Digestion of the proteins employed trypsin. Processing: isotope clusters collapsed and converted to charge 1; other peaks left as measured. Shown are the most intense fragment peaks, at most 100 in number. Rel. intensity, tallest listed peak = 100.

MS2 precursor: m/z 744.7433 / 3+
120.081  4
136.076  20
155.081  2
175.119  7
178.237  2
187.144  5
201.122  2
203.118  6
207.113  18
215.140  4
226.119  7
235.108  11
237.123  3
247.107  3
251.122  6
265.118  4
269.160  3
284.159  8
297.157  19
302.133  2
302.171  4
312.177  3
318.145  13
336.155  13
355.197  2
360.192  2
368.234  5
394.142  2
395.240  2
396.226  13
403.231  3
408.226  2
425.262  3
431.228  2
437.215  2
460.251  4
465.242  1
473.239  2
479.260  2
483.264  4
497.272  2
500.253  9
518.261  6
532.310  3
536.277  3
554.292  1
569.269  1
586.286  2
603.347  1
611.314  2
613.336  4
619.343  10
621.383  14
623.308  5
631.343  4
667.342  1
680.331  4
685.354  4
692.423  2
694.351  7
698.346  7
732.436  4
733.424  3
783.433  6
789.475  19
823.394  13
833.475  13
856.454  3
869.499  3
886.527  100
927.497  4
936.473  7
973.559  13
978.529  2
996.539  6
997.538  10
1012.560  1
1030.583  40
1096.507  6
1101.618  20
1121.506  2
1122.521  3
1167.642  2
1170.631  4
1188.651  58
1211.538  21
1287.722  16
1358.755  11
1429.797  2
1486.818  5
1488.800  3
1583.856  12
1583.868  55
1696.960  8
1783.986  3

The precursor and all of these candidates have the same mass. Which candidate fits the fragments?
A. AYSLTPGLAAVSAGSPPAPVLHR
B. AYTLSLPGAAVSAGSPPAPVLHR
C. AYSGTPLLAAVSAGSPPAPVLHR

Final answer: B, AYTLSLPGAAVSAGSPPAPVLHR. Matched b and y fragment ions: 18 for A, 22 for B and 16 for C.

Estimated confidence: 0.99
Marked peaks:
175.119  y1 +R
312.177  y2 +H
425.262  y3 +L
621.383  y5 +PV
692.423  y6 +A
789.475  y7 +P
395.240  y7²⁺
886.527  y8 +P
973.559  y9 +S
1030.583  y10 +G
1101.618  y11 +A
1188.651  y12 +S
1287.722  y13 +V
1358.755  y14 +A
1429.797  y15 +A
1486.818  y16 +G
1583.868  y17 +P
1696.960  y18 +L
1783.986  y19 +S
235.108  b2 +AY
336.155  b3 +T
536.277  b5 +LS
869.499  y8-NH3
1170.631  y12-H2O
783.433  y17-H2O²⁺
318.145  b3-H2O
431.228  b4-H2O
518.261  b5-H2O
631.343  b6-H2O
856.454  b9-H2O
927.497  b10-H2O
207.113  a2
155.081  int PG
187.144  int TL-CO
201.122  int LS
215.140  int TL
226.119  int PGA
237.123  int YT-CO
247.107  int YT-H2O
265.118  int YT
284.159  int TLS-H2O
297.157  int PGAA
302.171  int TLS
355.197  int SLPG
396.226  int PGAAV
136.076  immonium Y